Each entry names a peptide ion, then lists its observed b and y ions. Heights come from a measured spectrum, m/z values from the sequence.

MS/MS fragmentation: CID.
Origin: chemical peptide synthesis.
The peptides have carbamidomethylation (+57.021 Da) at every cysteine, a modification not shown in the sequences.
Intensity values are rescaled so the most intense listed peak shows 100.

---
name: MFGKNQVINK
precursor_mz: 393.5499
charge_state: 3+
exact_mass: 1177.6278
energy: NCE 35
productMz: [131.081, 147.113, 187.624, 237.158, 261.156, 279.116, 289.641, 301.187, 336.138, 353.671, 358.208, 374.240, 403.205, 422.256, 450.767, 459.747, 464.233, 473.308, 516.768, 524.301, 578.276, 601.367, 706.334, 715.410, 805.403, 843.505, 918.487]
y: [1, 1, 1, 1, 1, 12, 1, 1, 1, 2, 1, 9, 2, 2, 89, 1, 1, 2, 4, 100, 1, 1, 1, 2, 1, 1, 1]
ion: ["y2(2+)", "y1", "y3(2+)", "y4(2+)", "y2", "b2", "b5(2+)", "y5(2+)", "b3", "b6(2+)", "y6(2+)", "y3", "b7(2+)", "y7(2+)", "y8(2+)", "b8(2+)", "b4", "y4", "b9(2+)", "y9(2+)", "b5", "y5", "b6", "y6", "b7", "y7", "b8"]

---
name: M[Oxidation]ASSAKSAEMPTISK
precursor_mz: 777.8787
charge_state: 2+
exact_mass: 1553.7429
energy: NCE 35
productMz: [219.080, 234.145, 306.112, 340.158, 347.229, 393.144, 403.210, 440.197, 448.277, 464.181, 482.244, 505.718, 545.329, 546.292, 554.244, 592.276, 625.326, 661.310, 668.842, 676.370, 679.308, 704.361, 704.826, 750.345, 805.412, 876.450, 879.388, 963.482, 1010.428, 1091.577, 1107.481, 1162.614, 1208.529, 1249.646, 1321.613, 1336.678, 1407.715, 1408.645]
y: [1, 11, 6, 2, 10, 3, 1, 3, 7, 15, 5, 4, 74, 37, 1, 9, 7, 12, 24, 62, 12, 12, 12, 49, 23, 34, 35, 100, 54, 39, 4, 12, 6, 12, 24, 9, 3, 11]
ion: ["b2", "y2", "b3", "b7(2+)", "y3", "b4", "y7(2+)", "b9(2+)", "y4", "b5", "y9(2+)", "b10(2+)", "y5", "y10(2+)", "b11(2+)", "b6", "y12(2+)", "b13(2+)", "y13(2+)", "y6", "b7", "y14(2+)", "b14(2+)", "b8", "y7", "y8", "b9", "y9", "b10", "y10", "b11", "y11", "b12", "y12", "b13", "y13", "y14", "b14"]

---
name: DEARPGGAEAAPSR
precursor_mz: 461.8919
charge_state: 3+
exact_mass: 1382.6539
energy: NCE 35
productMz: [175.119, 180.106, 215.624, 236.611, 245.077, 251.143, 262.151, 316.114, 342.159, 351.182, 359.204, 377.678, 379.693, 430.241, 472.215, 501.278, 513.236, 534.781, 561.762, 569.268, 570.299, 605.278, 626.289, 630.321, 634.821, 683.311, 701.358, 754.348, 758.379, 815.401, 883.390, 912.453, 954.428, 1025.465, 1139.592]
y: [1, 7, 1, 1, 18, 3, 3, 5, 1, 1, 67, 12, 1, 29, 9, 31, 100, 6, 5, 1, 56, 1, 1, 5, 1, 1, 1, 7, 1, 1, 5, 1, 2, 1, 1]
ion: ["y1", "y3(2+)", "y4(2+)", "b4(2+)", "b2", "y5(2+)", "y2", "b3", "b7(2+)", "y7(2+)", "y3", "b8(2+)", "y8(2+)", "y4", "b4", "y5", "b11(2+)", "y11(2+)", "b12(2+)", "b5", "y12(2+)", "b13(2+)", "b6", "y6", "y13(2+)", "b7", "y7", "b8", "y8", "y9", "b9", "y10", "b10", "b11", "y12"]

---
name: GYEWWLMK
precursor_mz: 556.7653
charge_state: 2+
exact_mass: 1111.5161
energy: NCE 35
productMz: [221.092, 278.153, 350.135, 382.202, 391.237, 446.723, 528.255, 536.214, 577.317, 722.293, 763.396, 835.377, 892.439, 966.418]
y: [39, 32, 18, 1, 18, 11, 4, 14, 26, 13, 85, 40, 100, 40]
ion: ["b2", "y2", "b3", "y5(2+)", "y3", "y6(2+)", "y7(2+)", "b4", "y4", "b5", "y5", "b6", "y6", "b7"]

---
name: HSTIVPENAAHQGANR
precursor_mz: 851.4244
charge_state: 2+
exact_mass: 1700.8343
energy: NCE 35
productMz: [326.146, 417.220, 439.230, 475.241, 510.759, 534.253, 538.298, 545.279, 579.289, 582.779, 632.313, 635.351, 682.338, 707.347, 739.379, 753.375, 764.369, 764.394, 782.895, 824.412, 878.437, 938.455, 949.474, 1020.511, 1067.498, 1157.570, 1164.550, 1263.619, 1285.628, 1376.703, 1413.687, 1477.751, 1527.730]
y: [1, 2, 6, 1, 5, 1, 24, 4, 1, 9, 1, 1, 4, 1, 6, 4, 1, 1, 6, 8, 1, 4, 1, 1, 1, 4, 100, 15, 3, 5, 2, 5, 4]
ion: ["b3", "y4", "b4", "b9(2+)", "b10(2+)", "y10(2+)", "b5", "y5", "b11(2+)", "y11(2+)", "y12(2+)", "b6", "y6", "b14(2+)", "y14(2+)", "y7", "b15(2+)", "b7", "y15(2+)", "y8", "b8", "y9", "b9", "b10", "y10", "b11", "y11", "y12", "b12", "y13", "b14", "y14", "b15"]

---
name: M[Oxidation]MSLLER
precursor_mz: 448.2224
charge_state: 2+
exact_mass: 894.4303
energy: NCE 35
productMz: [175.119, 265.668, 279.083, 304.162, 309.184, 366.115, 417.246, 479.199, 530.330, 592.283, 617.362, 721.326, 748.402]
y: [11, 1, 36, 22, 1, 12, 28, 3, 28, 4, 100, 4, 8]
ion: ["y1", "y4(2+)", "b2", "y2", "y5(2+)", "b3", "y3", "b4", "y4", "b5", "y5", "b6", "y6"]

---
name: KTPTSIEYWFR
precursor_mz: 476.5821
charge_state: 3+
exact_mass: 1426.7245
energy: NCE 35
productMz: [164.105, 175.119, 214.629, 230.150, 254.637, 258.145, 314.687, 322.187, 327.203, 336.169, 379.208, 400.690, 428.250, 457.232, 460.740, 500.748, 508.267, 515.282, 553.779, 599.798, 627.314, 628.366, 650.322, 671.330, 757.409, 800.373, 913.457, 920.472, 1106.552]
y: [1, 10, 1, 8, 8, 2, 26, 36, 1, 85, 92, 32, 4, 8, 52, 3, 78, 22, 21, 7, 4, 39, 2, 100, 47, 42, 1, 6, 1]
ion: ["b3(2+)", "y1", "b4(2+)", "b2", "y3(2+)", "b5(2+)", "b6(2+)", "y2", "b3", "y4(2+)", "b7(2+)", "y5(2+)", "b4", "y6(2+)", "b8(2+)", "y7(2+)", "y3", "b5", "b9(2+)", "y9(2+)", "b10(2+)", "b6", "y10(2+)", "y4", "b7", "y5", "y6", "b8", "b9"]